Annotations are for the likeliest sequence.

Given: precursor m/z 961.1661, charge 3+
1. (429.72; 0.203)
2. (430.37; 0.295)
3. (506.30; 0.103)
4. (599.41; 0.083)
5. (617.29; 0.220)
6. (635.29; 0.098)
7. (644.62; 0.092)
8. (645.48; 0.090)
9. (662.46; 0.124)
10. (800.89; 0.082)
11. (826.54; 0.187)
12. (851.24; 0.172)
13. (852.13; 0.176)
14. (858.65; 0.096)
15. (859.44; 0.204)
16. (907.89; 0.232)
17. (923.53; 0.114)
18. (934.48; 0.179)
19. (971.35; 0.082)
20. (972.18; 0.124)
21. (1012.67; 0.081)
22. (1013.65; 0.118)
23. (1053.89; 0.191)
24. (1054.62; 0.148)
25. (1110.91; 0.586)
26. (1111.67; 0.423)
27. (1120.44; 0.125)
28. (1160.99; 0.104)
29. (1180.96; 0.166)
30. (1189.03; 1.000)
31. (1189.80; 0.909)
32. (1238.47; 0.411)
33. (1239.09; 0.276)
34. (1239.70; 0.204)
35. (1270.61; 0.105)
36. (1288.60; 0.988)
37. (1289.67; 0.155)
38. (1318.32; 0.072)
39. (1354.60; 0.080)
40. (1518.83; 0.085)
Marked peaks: 858.65 is y7 | 429.72 is y7(2+) | 800.89 is y14(2+) | 851.24 is y15(2+) +T | 907.89 is y16(2+) +I | 1189.03 is y21(2+) | 1238.47 is y22(2+) +V | 506.30 is b5 | 1012.67 is b19(2+) | 662.46 is y5 or b7 | 971.35 is y17(2+) or y8 | 1110.91 is y19(2+) or b21(2+) | 1354.60 is b25(2+) or y12-17
First choice: GSYVVGVDYQITNNSNQAIPVKPYVR
Confidence: 90%
Theoretical neutral mass: 2880.4770 Da
Explained intensity: 35%
Cleavages seen: 6 of 25
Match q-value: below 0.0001
Precursor neutral mass: 2880.476 Da
Stretches of unproven order: G1-V4, G6-Q10, N13-I19, P20-R26

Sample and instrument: The study's record names Bathymodiolus thermophilus and Bathymodiolus azoricus. Experimental condition: material: gill tissue. Digestion of the proteins employed trypsin. Fragment masses are of low resolution, good to about 0.5 m/z.